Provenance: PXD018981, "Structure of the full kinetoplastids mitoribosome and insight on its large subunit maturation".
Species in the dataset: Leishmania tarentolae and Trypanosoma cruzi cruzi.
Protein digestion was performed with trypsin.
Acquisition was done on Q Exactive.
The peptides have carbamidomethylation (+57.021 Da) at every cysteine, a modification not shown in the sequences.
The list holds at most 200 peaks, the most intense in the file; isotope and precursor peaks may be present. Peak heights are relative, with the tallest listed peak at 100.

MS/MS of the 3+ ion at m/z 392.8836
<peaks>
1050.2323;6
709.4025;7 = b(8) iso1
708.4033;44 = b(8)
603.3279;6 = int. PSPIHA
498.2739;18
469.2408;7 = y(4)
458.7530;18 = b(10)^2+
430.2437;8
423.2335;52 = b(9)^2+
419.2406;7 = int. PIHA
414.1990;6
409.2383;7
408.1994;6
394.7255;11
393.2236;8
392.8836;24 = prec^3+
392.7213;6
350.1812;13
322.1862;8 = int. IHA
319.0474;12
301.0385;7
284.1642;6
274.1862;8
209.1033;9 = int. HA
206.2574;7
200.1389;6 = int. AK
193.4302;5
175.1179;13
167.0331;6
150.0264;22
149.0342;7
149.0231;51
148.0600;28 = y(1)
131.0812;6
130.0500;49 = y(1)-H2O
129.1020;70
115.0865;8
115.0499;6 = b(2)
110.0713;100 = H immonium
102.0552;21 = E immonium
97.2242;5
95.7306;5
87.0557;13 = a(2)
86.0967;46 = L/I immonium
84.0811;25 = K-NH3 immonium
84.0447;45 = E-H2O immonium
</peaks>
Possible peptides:
1) GGAKPSPIHALE | high
Modified residues: none; Molecular formula: C52H85N15O16; Precursor mass error: -0.8 ppm; Intensity explained: 61%; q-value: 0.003